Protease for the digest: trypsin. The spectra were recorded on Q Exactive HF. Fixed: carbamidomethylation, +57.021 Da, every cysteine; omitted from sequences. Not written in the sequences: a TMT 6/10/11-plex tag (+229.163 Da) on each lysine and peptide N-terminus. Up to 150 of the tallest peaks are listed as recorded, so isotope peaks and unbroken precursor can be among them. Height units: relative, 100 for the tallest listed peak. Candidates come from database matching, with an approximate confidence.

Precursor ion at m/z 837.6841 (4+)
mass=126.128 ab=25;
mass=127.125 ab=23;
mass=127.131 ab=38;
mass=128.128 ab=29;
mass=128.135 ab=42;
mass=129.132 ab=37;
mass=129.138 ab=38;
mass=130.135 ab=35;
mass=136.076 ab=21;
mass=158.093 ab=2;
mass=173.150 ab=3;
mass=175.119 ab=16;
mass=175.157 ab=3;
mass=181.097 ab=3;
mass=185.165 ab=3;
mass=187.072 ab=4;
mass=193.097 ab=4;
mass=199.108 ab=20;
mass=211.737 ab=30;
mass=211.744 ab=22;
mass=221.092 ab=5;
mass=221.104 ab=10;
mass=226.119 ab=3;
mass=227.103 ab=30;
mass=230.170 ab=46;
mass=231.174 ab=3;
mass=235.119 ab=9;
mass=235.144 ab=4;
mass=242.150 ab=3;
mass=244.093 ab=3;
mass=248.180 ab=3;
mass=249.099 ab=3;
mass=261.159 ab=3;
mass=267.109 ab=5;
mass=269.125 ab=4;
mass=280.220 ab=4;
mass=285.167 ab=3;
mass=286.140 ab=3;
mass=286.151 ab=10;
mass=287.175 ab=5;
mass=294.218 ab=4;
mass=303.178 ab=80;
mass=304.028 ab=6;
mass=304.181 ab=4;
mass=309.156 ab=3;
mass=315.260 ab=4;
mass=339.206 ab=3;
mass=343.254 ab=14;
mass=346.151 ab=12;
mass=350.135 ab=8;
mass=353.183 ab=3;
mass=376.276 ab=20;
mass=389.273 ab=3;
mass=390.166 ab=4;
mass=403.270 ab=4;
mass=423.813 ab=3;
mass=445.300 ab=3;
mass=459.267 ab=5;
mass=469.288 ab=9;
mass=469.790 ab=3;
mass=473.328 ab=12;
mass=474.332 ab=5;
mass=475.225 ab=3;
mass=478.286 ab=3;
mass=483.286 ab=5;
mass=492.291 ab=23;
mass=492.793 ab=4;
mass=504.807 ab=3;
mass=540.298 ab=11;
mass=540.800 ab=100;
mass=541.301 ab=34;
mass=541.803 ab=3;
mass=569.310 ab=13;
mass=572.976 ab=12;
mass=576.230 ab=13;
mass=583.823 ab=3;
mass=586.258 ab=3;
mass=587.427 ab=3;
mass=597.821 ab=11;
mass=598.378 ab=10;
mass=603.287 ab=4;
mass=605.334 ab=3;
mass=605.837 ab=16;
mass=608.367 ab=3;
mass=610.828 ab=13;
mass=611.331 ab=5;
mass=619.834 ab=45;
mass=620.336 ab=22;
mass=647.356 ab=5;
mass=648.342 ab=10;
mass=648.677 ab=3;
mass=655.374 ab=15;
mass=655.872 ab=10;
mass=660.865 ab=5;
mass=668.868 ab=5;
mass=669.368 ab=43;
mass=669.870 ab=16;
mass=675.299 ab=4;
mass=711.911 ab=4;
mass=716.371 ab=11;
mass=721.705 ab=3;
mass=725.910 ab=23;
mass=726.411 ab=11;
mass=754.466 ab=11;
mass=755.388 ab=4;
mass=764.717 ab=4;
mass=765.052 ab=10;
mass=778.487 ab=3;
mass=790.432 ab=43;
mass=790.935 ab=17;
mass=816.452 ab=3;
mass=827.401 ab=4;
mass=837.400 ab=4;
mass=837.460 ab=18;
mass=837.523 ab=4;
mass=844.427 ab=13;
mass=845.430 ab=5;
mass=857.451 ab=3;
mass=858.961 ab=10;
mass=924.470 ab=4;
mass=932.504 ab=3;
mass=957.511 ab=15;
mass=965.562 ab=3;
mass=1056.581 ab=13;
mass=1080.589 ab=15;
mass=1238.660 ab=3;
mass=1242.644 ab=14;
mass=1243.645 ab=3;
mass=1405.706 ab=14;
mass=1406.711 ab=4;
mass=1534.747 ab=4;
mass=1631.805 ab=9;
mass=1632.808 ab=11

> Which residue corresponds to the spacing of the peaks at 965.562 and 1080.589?
A gap of 115.027 fits asparagine (N) with deamidation, residue mass 115.027.

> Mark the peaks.
y(1) +R 175.119, y(2) +Q 303.178, y(4) +GD 475.225, y(5) +Q 603.287, y(6) +L 716.371, y(7) +Q 844.427, y(8) +I 957.511, y(9) +V 1056.581, y(11) +GE 1242.644, y(12) +Y 1405.706, y(13) +E 1534.747, y(14) +P 1631.805, b(1) +K 587.427, b(1)²⁺ 294.218, b(3)²⁺ +FA 403.270, b(4) +C 965.562, b(4)²⁺ 483.286, b(5) +N[Deamidated] 1080.589, b(5)²⁺ 540.800, b(6)²⁺ +G 569.310, b(7) +T 1238.660, b(7)²⁺ 619.834, b(8)²⁺ +V 669.368, b(9)²⁺ +I 725.910, b(10)²⁺ +E 790.432, b(11)²⁺ +H 858.961, b(11)³⁺ 572.976, b(12)³⁺ +P 605.334, b(13)³⁺ +E 648.342, b(15)³⁺ +YG 721.705, b(16)³⁺ +E 764.717, y(1)-NH3 158.093, y(2)-H2O 285.167, y(2)-NH3 286.151, y(5)-NH3 586.258, y(7)-NH3 827.401, b(7)-H2O²⁺ 610.828, int GE 187.072, int YG-CO 193.097, int PE-CO 199.108, int YG 221.092, int PE 227.103, int HP 235.119, int IQ 242.150, int DQ 244.093, int EH-H2O 249.099, int EH 267.109, int GEV 286.140, int EYG 350.135, int PEY 390.166, int PEYGE 576.230, int PEYGEV 675.299, imm. Y 136.076, intact tag 230.170, reporter 126.128, reporter 127.125, reporter 127.131, reporter 128.128, reporter 128.135, reporter 129.132, reporter 129.138, reporter 130.135, intact tag isotope 231.174, y(2) isotope 304.181, b(5)²⁺ isotope 541.301, b(5)²⁺ 2nd isotope 541.803, b(7)-H2O²⁺ isotope 611.331, b(7)²⁺ isotope 620.336, b(13)³⁺ isotope 648.677, b(8)²⁺ isotope 669.870, b(9)²⁺ isotope 726.411, b(16)³⁺ isotope 765.052, b(10)²⁺ isotope 790.935, y(7) isotope 845.430, y(11) isotope 1243.645, y(12) isotope 1406.711, y(14) isotope 1632.808

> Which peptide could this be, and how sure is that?
KFACN[Deamidated]GTVIEHPEYGEVIQLQGDQR (confidence 99%)

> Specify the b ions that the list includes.
b1, b3, b4, b5, b6, b7, b8, b9, b10, b11, b12, b13, b15 and b16.